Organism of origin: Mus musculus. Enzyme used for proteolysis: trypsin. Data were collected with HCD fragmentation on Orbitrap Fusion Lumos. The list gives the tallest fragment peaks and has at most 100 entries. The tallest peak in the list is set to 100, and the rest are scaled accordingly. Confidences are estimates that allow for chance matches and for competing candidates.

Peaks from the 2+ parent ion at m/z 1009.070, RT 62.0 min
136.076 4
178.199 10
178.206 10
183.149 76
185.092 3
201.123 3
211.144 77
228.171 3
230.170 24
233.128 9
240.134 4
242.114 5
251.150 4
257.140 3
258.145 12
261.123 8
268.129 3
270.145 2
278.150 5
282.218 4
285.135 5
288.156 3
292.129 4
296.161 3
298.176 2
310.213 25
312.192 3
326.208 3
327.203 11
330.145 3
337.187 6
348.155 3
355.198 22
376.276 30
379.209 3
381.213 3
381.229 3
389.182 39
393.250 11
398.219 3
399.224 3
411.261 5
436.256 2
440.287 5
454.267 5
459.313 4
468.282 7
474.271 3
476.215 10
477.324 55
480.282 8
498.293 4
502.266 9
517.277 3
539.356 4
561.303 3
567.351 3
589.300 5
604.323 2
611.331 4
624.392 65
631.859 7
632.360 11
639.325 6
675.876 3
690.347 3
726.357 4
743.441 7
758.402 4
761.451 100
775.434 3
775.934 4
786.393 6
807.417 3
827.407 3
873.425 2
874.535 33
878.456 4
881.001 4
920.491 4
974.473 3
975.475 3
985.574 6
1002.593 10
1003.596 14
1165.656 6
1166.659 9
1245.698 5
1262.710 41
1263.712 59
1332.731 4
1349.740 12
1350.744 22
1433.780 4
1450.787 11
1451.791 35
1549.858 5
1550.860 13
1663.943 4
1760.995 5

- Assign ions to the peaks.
  * 376.276 = y1
* 477.324 = y2
* 624.392 = y3
* 761.451 = y4
* 874.535 = y5
* 1002.593 = y6
* 1165.656 = y7
* 1262.710 = y8
* 631.859 = y8^2
* 1349.740 = y9
* 1450.787 = y10
* 1549.858 = y11
* 775.434 = y11^2
* 258.145 = b3
* 355.198 = b4
* 468.282 = b5
* 567.351 = b6
* 459.313 = y2-18
* 743.441 = y4-18
* 985.574 = y6-17
* 240.134 = b3-18
* 337.187 = b4-18
* 327.203 = a4
* 440.287 = a5
* 539.356 = a6
* 183.149 = int. IP-28
* 185.092 = int. SP
* 201.123 = int. VT
* 211.144 = int. IP
* 233.128 = int. PY-28
* 251.150 = int. IH
* 257.140 = int. HF-28
* 261.123 = int. PY
* 270.145 = int. VTS-18
* 285.135 = int. HF
* 288.156 = int. VTS
* 292.129 = int. YQ
* 310.213 = int. PIV
* 330.145 = int. SPY-18
* 348.155 = int. SPY
* 379.209 = int. QIH
* 389.182 = int. PYQ
* 398.219 = int. IHF
* 411.261 = int. PIVT
* 476.215 = int. SPYQ
* 498.293 = int. PIVTS
* 502.266 = int. PYQI
* 639.325 = int. PYQIH
* 786.393 = int. PYQIHF
* 136.076 = imm(Y)
* 230.170 = cleaved tag
* 632.360 = y8^2 13C
* 775.934 = y11^2 13C
* 1263.712 = y8 13C

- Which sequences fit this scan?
  SGIPIVTSPYQIHFTK(+229.16) (99%)

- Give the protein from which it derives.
  Complement C3 (C3, P01027), residues 345 to 360.

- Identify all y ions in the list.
  y1, y2, y3, y4, y5, y6, y7, y8, y9, y10 and y11.

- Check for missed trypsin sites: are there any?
  Missed sites: 0.

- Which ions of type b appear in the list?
  b3, b4, b5 and b6.